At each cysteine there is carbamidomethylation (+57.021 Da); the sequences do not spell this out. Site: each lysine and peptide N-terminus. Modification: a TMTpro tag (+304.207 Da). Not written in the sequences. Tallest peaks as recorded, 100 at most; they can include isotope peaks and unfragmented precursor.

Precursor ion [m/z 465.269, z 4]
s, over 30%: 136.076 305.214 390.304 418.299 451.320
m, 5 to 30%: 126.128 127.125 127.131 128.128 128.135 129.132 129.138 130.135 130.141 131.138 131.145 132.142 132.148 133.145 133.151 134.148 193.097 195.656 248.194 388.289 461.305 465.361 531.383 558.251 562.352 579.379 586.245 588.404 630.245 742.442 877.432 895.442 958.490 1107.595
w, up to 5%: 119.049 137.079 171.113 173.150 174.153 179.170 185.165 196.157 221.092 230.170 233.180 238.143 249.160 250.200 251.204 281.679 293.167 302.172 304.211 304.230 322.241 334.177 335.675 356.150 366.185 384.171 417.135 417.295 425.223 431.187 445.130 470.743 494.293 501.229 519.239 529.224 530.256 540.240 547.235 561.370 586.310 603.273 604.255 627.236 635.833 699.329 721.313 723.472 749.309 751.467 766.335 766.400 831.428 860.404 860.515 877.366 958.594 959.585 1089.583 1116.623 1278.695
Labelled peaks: reporter = 126.128, reporter = 127.125, reporter = 127.131, reporter = 128.128, reporter = 128.135, reporter = 129.132, reporter = 129.138, reporter = 130.135, reporter = 130.141, reporter = 131.138, reporter = 131.145, reporter = 132.142, reporter = 132.148, reporter = 133.145, reporter = 133.151, reporter = 134.148, Imm-Y = 136.076, Imm-Y iso1 = 137.079, int. IG = 171.113, int. GY-CO = 193.097, int. GY = 221.092, y(2)-NH3²⁺ = 281.679, whole tag = 305.214, int. IGY = 334.177, a(1) = 390.304, b(1) = 418.299, int. E(al)YQ = 445.130, y(1) = 451.320, int. YLVE(al) = 529.224, b(2) = 531.383, y(2)-H2O = 561.370, y(2)-NH3 = 562.352, y(2) = 579.379, b(3) = 588.404, y(7)²⁺ = 635.833, a(4) = 723.472, y(3) = 742.442, b(4) = 751.467, y(4)-H2O = 877.432, y(4) = 895.442, y(6)-H2O = 1089.583, y(6) = 1107.595, b(7) = 1116.623
ID: IIGYLVEYQK, carrying an aluminium ion in place of three protons (+23.958 Da) at an undetermined site [very likely]

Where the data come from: Derived from Python bivittatus. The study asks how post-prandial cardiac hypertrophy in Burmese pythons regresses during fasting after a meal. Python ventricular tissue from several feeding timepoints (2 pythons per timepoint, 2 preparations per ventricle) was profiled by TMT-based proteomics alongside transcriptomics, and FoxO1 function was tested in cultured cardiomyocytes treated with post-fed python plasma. Conditions of this sample: material: heart ventricle tissue; mixed: pooled feeding timepoints (TMT multiplex). Peptides were produced with trypsin as the protease. Mass spectrometer: Q Exactive HF-X. The peak lists were processed by MaxQuant, which moves fragments of known charge to their 1+ m/z.